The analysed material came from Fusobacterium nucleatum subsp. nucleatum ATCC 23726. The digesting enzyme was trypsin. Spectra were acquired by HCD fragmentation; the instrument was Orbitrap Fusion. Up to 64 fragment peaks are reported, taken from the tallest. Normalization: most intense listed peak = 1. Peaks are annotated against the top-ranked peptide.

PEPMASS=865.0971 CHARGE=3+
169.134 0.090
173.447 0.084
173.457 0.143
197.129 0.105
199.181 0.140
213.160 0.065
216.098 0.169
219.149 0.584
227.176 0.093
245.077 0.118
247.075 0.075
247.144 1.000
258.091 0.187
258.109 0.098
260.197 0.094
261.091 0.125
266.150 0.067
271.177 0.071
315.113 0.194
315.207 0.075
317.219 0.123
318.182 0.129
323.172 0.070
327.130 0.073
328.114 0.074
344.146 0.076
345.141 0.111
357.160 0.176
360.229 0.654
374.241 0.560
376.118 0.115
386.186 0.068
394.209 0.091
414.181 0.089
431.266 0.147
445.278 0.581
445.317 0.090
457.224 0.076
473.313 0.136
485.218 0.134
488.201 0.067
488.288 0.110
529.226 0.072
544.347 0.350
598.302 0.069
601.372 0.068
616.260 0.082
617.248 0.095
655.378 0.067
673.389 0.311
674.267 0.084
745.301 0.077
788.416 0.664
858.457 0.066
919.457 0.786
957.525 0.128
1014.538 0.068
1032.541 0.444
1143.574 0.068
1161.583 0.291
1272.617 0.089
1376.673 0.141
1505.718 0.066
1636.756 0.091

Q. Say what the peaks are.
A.
199.181 internal LI-CO
213.160 internal VL
216.098 internal SQ
219.149 a2
227.176 internal LI
245.077 internal DE
247.075 internal MD
247.144 b2
258.091 internal PC[+57.0215]
258.109 internal QE
260.197 y2
261.091 internal ME
315.113 internal GPC[+57.0215]
317.219 y3
327.130 internal ESQ-H2O
344.146 internal DEV
345.141 internal ESQ
357.160 internal PC[+57.0215]V
360.229 b3
374.241 y4
376.118 internal MDE
414.181 internal GPC[+57.0215]V
445.278 y5
445.317 a4
473.313 b4
488.201 internal PC[+57.0215]VM
544.347 b5
601.372 b6
617.248 internal PC[+57.0215]VME
655.378 y7-H2O
673.389 y7
788.416 y8
858.457 b8
919.457 y9
957.525 b9
1014.538 y10-H2O
1032.541 y10
1143.574 y11-H2O
1161.583 y11
1272.617 y12-NH3
1376.673 y13
1505.718 y14
1636.756 y15

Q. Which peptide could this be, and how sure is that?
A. FVLIAGPC[+57.0215]VMESQELMDEVAGGIK [0.99]

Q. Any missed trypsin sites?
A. Zero missed sites.